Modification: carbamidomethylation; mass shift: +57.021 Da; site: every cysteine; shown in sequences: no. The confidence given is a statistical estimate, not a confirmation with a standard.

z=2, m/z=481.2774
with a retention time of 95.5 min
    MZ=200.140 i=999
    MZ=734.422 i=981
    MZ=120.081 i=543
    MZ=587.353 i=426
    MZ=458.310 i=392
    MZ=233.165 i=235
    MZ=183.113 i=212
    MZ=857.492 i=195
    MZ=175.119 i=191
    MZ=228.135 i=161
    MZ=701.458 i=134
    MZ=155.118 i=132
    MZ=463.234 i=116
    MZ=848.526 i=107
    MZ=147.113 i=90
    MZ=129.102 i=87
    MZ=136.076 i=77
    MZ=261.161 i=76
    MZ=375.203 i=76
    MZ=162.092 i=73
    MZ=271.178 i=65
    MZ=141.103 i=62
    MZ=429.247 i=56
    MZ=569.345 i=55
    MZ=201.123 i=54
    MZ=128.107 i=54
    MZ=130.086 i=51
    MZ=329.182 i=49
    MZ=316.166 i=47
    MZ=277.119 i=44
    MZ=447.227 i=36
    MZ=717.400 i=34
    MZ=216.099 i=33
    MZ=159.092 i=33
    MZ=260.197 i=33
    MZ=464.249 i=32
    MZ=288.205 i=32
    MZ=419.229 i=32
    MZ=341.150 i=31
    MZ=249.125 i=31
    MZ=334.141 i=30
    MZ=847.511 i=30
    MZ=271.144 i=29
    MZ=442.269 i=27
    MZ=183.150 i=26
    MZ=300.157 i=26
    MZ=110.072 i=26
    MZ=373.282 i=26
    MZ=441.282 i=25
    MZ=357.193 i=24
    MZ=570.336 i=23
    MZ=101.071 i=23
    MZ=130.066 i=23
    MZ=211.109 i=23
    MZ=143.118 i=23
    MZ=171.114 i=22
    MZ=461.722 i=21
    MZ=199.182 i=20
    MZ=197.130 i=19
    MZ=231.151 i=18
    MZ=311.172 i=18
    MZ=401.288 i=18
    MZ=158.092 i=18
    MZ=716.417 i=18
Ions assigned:
175.119 → y1
288.205 → y2
401.288 → y3
458.310 → y4
587.353 → y5
734.422 → y6
847.511 → y7
228.135 → b2
375.203 → b3
158.092 → y1-NH3
271.178 → y2-NH3
441.282 → y4-NH3
569.345 → y5-H2O
716.417 → y6-H2O
717.400 → y6-NH3
211.109 → b2-NH3
357.193 → b3-H2O
200.140 → a2
143.118 → int. GL-CO
171.114 → int. GL
233.165 → int. LF-CO
249.125 → int. FE-CO
261.161 → int. LF
277.119 → int. FE
300.157 → int. EGL
334.141 → int. FEG
447.227 → int. LFEG
120.081 → F immonium
Peptide call: NLFEGLIR
Confidence in the match: firm
Modified residues: none | Molecular formula: C44H72N12O12 | Precursor mass error: +1.0 ppm | Explained intensity: 69% | Bonds covered: 7 of 7 | Measured neutral mass: 960.540 Da | Order not shown by the fragments: none

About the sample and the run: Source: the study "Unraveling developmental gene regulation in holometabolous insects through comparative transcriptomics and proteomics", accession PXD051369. organism=Bombyx mori. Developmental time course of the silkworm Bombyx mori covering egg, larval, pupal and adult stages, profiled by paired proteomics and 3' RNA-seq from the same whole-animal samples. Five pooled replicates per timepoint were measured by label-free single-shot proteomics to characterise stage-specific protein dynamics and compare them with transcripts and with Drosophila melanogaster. Cleavage enzyme: trypsin. Instrument and fragmentation method: Orbitrap Exploris 480, HCD.